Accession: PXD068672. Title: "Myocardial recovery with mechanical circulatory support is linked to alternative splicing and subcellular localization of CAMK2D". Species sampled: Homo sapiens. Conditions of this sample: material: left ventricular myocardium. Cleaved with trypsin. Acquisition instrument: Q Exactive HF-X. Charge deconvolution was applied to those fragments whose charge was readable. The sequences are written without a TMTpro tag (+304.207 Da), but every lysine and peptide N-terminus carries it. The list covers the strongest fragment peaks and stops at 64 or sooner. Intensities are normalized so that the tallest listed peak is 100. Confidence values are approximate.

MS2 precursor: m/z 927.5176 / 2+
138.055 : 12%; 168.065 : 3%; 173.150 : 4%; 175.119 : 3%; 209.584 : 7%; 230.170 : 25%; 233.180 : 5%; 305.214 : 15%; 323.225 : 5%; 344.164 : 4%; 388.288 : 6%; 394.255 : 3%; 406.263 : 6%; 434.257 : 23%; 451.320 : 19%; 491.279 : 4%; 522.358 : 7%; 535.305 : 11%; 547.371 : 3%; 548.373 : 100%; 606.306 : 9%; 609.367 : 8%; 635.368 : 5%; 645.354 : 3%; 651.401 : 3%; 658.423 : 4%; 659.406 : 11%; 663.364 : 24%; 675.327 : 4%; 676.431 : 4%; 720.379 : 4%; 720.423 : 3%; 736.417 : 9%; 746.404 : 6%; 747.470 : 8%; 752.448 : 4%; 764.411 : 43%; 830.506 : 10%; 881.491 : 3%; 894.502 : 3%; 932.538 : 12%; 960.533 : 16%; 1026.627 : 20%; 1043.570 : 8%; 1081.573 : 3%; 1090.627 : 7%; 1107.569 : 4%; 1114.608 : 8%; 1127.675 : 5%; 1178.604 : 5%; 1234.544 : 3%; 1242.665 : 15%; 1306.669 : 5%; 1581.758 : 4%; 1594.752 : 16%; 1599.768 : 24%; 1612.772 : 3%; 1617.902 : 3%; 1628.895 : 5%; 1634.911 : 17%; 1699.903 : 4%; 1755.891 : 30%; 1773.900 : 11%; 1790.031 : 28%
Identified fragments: y1 (451.320), y2 (548.373), y3 (676.431), y4 (747.470), y5 (894.502), y7 (1090.627), b1 (434.257), b2 (535.305), b3 (663.364), b4 (764.411), b6 (960.533), b7 (1107.569), b8 (1178.604), b9 (1306.669), y3-H2O (658.423), y3-NH3 (659.406), y5-CH4SO (830.506), y7-CH4SO (1026.627), y8-CH4SO (1127.675), b3-H2O (645.354), b4-H2O (746.404), b7-CH4SO (1043.570), b8-CH4SO (1114.608), b9-CH4SO (1242.665), a1 (406.263), a3 (635.368), a4 (736.417), a6 (932.538), int. PVM(+15.99) (344.164), cleaved tag (305.214)
Top candidate: ETQTPVM(+15.99)AQPK (prob. 0.99)
Elemental formula: C68[13C]14H138N16[15N]4O25S | Cleavages seen: 9 of 10 | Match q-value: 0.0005 | From protein: Cytoplasmic dynein 1 intermediate chain 2 (DYNC1I2, Q13409) | Precursor neutral mass: 1853.021 Da